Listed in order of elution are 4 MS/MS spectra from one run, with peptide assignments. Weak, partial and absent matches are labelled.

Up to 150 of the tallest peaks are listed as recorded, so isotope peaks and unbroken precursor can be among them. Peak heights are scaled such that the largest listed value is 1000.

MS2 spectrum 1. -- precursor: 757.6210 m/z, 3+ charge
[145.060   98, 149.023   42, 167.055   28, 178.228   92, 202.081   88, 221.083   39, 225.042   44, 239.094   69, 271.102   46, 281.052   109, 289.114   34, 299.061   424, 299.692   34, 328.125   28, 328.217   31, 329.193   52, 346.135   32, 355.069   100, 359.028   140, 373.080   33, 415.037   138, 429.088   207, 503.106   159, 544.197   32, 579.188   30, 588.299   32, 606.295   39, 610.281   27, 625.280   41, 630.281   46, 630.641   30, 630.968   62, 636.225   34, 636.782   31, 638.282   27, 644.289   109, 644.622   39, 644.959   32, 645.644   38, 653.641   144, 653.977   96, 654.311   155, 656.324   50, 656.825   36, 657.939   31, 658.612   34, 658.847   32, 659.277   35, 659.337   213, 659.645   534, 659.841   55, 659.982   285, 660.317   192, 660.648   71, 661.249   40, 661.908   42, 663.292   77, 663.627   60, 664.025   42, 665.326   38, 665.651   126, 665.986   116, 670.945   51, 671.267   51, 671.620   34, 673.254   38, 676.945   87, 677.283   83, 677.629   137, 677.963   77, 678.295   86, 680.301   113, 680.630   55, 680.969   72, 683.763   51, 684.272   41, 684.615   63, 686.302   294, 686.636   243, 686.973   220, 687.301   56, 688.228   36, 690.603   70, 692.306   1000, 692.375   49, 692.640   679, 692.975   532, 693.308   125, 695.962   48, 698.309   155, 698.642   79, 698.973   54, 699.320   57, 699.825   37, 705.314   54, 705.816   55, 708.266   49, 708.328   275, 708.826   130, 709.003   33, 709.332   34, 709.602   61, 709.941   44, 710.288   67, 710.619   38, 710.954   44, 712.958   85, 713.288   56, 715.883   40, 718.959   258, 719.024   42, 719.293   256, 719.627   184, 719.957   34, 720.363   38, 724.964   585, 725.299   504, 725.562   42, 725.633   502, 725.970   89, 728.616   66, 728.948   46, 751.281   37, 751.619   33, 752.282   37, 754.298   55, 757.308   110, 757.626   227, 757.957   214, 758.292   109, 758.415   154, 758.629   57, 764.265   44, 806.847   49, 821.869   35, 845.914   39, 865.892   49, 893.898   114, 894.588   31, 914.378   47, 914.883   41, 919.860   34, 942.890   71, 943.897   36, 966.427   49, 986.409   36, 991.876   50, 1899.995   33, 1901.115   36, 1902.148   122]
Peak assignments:
329.193 y3 +GPR
299.692 y5^2 +LR
754.298 y11^2
991.876 y16^2
709.602 y18^3 +GS
728.616 y19^3 +G
145.060 b2 +SG
202.081 b3 +G
289.114 b4 +S
346.135 b5 +G
764.265 b9
636.782 y10-98^2
705.314 y11-98^2
914.378 y15-98^2
942.890 y16-98^2
986.409 y17-98^2
271.102 b4-18
328.125 b5-18
544.197 b7-18
724.964 parent-98^3
757.626 parent^3
705.816 y11-98^2 isotope
709.941 y18^3 isotope
725.299 parent-98^3 isotope
725.633 parent-98^3 2nd isotope
725.970 parent-98^3 3rd isotope
728.948 y19^3 isotope
757.957 parent^3 isotope
758.292 parent^3 2nd isotope
758.629 parent^3 3rd isotope
914.883 y15-98^2 isotope
Ranking:
1) SGGSGSESDHT[Phospho]T[Phospho]RSS[Phospho]LRGPR, 25%
2) SGGSGSESDHT[Phospho]TRS[Phospho]S[Phospho]LRGPR, 25%
3) SGGSGSESDHTT[Phospho]RS[Phospho]S[Phospho]LRGPR, 20%
4) SGGSGSESDHT[Phospho]T[Phospho]RS[Phospho]SLRGPR, 20%
From protein: Segment polarity protein dishevelled homolog DVL-3 (DVL3, Q92997) | Species: Homo sapiens | Neutral mass: 2269.841 Da

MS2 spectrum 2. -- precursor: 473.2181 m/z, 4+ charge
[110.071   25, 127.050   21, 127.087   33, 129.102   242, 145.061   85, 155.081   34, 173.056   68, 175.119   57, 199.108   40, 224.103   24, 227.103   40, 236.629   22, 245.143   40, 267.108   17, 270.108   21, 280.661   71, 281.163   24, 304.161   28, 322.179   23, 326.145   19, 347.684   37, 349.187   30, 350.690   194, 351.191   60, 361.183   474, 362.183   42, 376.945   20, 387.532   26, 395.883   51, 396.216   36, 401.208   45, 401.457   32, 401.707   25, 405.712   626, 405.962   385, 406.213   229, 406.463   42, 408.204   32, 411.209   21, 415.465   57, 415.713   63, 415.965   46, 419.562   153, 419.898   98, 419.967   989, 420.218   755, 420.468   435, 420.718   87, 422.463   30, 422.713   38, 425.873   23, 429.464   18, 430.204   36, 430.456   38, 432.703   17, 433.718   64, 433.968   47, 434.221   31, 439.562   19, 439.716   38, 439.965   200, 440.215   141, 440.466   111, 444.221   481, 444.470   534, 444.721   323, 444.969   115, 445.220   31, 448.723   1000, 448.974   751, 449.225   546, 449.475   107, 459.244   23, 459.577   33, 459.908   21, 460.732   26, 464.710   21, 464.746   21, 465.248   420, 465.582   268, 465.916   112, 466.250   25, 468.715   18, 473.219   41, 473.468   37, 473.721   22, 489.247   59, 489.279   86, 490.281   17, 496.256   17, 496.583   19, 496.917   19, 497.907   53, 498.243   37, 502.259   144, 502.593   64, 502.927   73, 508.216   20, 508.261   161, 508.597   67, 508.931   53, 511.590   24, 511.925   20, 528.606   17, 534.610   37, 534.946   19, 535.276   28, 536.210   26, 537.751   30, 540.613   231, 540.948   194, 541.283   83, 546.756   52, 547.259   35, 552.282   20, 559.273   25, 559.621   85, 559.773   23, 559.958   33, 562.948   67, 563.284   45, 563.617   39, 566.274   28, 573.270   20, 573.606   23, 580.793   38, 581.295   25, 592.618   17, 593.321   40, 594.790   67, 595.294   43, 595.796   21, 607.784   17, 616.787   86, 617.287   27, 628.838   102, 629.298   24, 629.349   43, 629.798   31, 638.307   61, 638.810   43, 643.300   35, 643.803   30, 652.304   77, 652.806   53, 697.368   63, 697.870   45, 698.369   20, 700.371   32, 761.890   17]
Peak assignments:
175.119 y1 +R
304.161 y2 +E
361.183 y3 +G
489.279 y4 +K
245.143 y4^2
280.661 y5^2 +A
497.907 y13^3
573.270 y15^3 +PE
430.204 y15^4
173.056 b2 +DG
270.108 b3 +P
536.210 b5 +EH
432.703 b8^2 +ATR
489.247 b9^2 +L
546.756 b10^2 +N[Deamidated]
236.629 y4-17^2
322.179 y6-98^2
700.371 y7-98
350.690 y7-98^2
408.204 y8-98^2
464.746 y9-98^2
593.321 y11-98^2
628.838 y12-98^2
697.368 y13-98^2
761.890 y14-98^2
537.751 b10-18^2
616.787 b12-98^2
652.304 b13-98^2
145.061 a2
508.216 a5
448.723 parent-98^4
468.715 parent-18^4
473.219 parent^4
466.250 internal HATR
110.071 Imm-H
281.163 y5^2 isotope
351.191 y7-98^2 isotope
362.183 y3 isotope
430.456 y15^4 isotope
448.974 parent-98^4 isotope
449.225 parent-98^4 2nd isotope
449.475 parent-98^4 3rd isotope
473.468 parent^4 isotope
473.721 parent^4 2nd isotope
490.281 y4 isotope
498.243 y13^3 isotope
547.259 b10^2 isotope
573.606 y15^3 isotope
617.287 b12-98^2 isotope
652.806 b13-98^2 isotope
697.870 y13-98^2 isotope
698.369 y13-98^2 2nd isotope
Ranking:
1) DGPEHATRLN[Deamidated]GT[Phospho]AKGER, 90%
Modifications: deamidation on N10 and phosphorylation on T12 | From protein: Segment polarity protein dishevelled homolog DVL-3 (DVL3, Q92997) | Species: Homo sapiens | Neutral mass: 1888.843 Da | Order taken from the database: D1-G2, A6-R8, G11-T12

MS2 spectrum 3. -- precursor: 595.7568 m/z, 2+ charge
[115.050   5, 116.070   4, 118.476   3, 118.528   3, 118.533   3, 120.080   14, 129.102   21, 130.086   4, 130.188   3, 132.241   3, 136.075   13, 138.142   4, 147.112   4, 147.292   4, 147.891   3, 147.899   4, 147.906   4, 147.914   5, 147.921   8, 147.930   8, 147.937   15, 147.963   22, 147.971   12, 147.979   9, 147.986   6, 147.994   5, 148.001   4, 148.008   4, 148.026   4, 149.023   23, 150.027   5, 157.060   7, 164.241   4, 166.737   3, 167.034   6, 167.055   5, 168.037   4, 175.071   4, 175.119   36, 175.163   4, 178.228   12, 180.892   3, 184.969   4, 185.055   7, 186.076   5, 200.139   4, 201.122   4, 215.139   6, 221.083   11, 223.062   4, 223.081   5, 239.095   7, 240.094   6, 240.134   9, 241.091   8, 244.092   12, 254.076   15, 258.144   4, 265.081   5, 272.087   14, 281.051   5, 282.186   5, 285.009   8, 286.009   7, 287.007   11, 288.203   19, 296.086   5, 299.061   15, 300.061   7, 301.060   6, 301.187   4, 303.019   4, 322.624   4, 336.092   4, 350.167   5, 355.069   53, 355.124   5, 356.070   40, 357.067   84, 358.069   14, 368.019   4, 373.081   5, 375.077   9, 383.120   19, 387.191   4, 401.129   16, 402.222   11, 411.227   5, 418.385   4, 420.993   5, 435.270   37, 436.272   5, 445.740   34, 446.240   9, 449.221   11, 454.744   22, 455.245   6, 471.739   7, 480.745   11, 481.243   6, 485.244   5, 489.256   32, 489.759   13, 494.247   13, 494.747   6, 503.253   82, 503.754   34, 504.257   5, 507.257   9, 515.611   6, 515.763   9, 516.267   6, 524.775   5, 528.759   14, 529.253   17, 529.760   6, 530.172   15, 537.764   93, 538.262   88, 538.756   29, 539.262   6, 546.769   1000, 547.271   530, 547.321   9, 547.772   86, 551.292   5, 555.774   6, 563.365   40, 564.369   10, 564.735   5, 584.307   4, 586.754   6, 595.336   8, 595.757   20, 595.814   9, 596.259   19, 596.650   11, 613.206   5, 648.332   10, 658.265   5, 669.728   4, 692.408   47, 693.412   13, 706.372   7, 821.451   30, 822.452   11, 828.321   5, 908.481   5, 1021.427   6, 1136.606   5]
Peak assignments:
175.119 y1 +R
288.203 y2 +L
435.270 y3 +F
563.365 y4 +K
282.186 y4^2
692.408 y5 +E
821.451 y6 +E
411.227 y6^2
908.481 y7 +S
454.744 y7^2
402.222 y6-18^2
445.740 y7-18^2
489.256 y8-98^2
185.055 b2-98
272.087 b3-98
401.129 b4-98
530.172 b5-98
658.265 b6-98
546.769 parent-98^2
586.754 parent-18^2
595.757 parent^2
240.134 internal EK-18
258.144 internal EK
120.080 Imm-F
436.272 y3 isotope
446.240 y7-18^2 isotope
455.245 y7^2 isotope
489.759 y8-98^2 isotope
547.271 parent-98^2 isotope
547.772 parent-98^2 2nd isotope
564.369 y4 isotope
596.259 parent^2 isotope
693.412 y5 isotope
822.452 y6 isotope
Ranking:
1) DS[Phospho]SEEKFLR, 60%
2) DSS[Phospho]EEKFLR, 40%
From protein: Statherin (STATH, P02808) | Species: Homo sapiens | Neutral mass: 1189.499 Da

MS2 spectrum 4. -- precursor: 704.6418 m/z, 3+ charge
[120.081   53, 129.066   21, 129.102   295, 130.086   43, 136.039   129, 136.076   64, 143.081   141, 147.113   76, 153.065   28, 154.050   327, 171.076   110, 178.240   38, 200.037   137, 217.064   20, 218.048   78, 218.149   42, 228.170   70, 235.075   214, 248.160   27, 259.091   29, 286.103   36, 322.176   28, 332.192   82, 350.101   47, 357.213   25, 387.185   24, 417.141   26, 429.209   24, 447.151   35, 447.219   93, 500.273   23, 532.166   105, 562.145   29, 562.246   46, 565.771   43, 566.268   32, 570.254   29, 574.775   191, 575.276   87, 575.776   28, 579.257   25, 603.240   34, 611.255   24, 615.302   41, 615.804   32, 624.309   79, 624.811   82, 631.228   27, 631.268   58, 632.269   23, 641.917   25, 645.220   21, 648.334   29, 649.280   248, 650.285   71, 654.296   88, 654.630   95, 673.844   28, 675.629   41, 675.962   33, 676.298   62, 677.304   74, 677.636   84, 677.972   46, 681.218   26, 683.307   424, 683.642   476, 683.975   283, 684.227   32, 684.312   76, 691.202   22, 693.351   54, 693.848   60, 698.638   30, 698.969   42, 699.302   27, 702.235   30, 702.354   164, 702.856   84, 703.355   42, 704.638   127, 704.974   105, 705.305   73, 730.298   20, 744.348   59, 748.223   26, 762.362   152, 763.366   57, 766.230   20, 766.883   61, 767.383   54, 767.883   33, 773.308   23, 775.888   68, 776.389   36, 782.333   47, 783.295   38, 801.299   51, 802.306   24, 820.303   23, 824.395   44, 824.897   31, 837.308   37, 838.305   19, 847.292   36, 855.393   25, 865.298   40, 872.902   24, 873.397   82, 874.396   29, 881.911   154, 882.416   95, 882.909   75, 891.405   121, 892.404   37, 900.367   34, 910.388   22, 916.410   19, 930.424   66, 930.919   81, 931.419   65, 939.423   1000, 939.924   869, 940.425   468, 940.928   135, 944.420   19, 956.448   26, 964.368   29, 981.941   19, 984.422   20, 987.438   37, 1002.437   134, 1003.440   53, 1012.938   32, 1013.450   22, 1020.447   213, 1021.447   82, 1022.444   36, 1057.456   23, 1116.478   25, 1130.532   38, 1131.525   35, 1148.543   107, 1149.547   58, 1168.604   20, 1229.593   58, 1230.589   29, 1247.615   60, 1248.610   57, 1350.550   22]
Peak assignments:
147.113 y1 +K
218.149 y2 +A
332.192 y3 +N
447.219 y4 +D
562.246 y5 +D
649.280 y6 +S
762.362 y7 +I
891.405 y8 +E
1020.447 y9 +E
1148.543 y10 +K
574.775 y10^2
1247.615 y11 +V
624.309 y11^2
673.844 y12^2 +V
702.354 y13^2 +G
775.888 y14^2 +F
824.395 y15^2 +D[Dehydrated]
881.911 y16^2 +D
939.423 y17^2 +D
1012.938 y18^2 +M[Oxidation]
675.629 y18^3
235.075 b2 +SM[Oxidation]
350.101 b3 +D
562.145 b5 +DD[Dehydrated]
766.230 b7 +FG
865.298 b8 +V
964.368 b9 +V
611.255 b11^2 +KE
1350.550 b12 +E
129.102 y1-18
130.086 y1-17
429.209 y4-18
631.268 y6-18
744.348 y7-18
873.397 y8-18
1002.437 y9-18
1130.532 y10-18
565.771 y10-18^2
1229.593 y11-18
615.302 y11-18^2
693.351 y13-18^2
766.883 y14-18^2
872.902 y16-18^2
930.424 y17-18^2
171.076 b2-64
217.064 b2-18
286.103 b3-64
691.202 b6-18
702.235 b7-64
748.223 b7-18
801.299 b8-64
847.292 b8-18
900.367 b9-64
837.308 a8
683.307 parent-64^3
698.638 parent-18^3
704.638 parent^3
228.170 internal VK
259.091 internal EE
357.213 internal VKE
387.185 internal KEE
417.141 internal DD[Dehydrated]FG
500.273 internal KEEI
120.081 Imm-F
566.268 y10-18^2 isotope
575.276 y10^2 isotope
575.776 y10^2 2nd isotope
615.804 y11-18^2 isotope
624.811 y11^2 isotope
632.269 y6-18 isotope
650.285 y6 isotope
675.962 y18^3 isotope
676.298 y18^3 2nd isotope
683.642 parent-64^3 isotope
683.975 parent-64^3 2nd isotope
684.312 parent-64^3 3rd isotope
693.848 y13-18^2 isotope
698.969 parent-18^3 isotope
699.302 parent-18^3 2nd isotope
702.856 y13^2 isotope
703.355 y13^2 2nd isotope
704.974 parent^3 isotope
705.305 parent^3 2nd isotope
763.366 y7 isotope
767.383 y14-18^2 isotope
767.883 y14-18^2 2nd isotope
776.389 y14^2 isotope
802.306 b8-64 isotope
824.897 y15^2 isotope
838.305 a8 isotope
874.396 y8-18 isotope
882.416 y16^2 isotope
892.404 y8 isotope
930.919 y17-18^2 isotope
931.419 y17-18^2 2nd isotope
939.924 y17^2 isotope
940.425 y17^2 2nd isotope
940.928 y17^2 3rd isotope
1003.440 y9-18 isotope
1021.447 y9 isotope
1022.444 y9 2nd isotope
1149.547 y10 isotope
1230.589 y11-18 isotope
1248.610 y11 isotope
Ranking:
1) SM[Oxidation]DDD[Dehydrated]FGVVKEEISDDNAK, 80%
2) SM[Oxidation]DD[Dehydrated]DFGVVKEEISDDNAK, 5%
From protein: Segment polarity protein dishevelled homolog DVL-3 (DVL3, Q92997) | Species: Homo sapiens | Neutral mass: 2110.904 Da

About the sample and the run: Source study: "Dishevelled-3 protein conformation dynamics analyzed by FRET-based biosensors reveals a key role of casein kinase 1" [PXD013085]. Sampled organism(s): Homo sapiens. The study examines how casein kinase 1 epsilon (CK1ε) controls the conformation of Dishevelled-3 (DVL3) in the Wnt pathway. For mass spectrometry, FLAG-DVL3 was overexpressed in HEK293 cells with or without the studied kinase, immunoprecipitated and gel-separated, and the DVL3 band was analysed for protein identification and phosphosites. FLAG-DVL3 immunoprecipitation from HEK293, SDS-PAGE band excision, trypsin then chymotrypsin digestion; 1/10 analysed directly, rest TiO2 phosphopeptide-enriched; nanoLC C18 65 min gradient, Orbitrap Elite or Fusion Lumos, DDA HCD. Sample conditions: strain: HEK293; material: immunoprecipitated FLAG-DVL3 gel band from cells; genotype: FLAG-DVL3 overexpression; extract: TiO2 phosphopeptide enrichment; method: nanoLC-MS/MS DDA HCD, 65 min gradient. Cleaved with trypsin. The fragmentation method was HCD.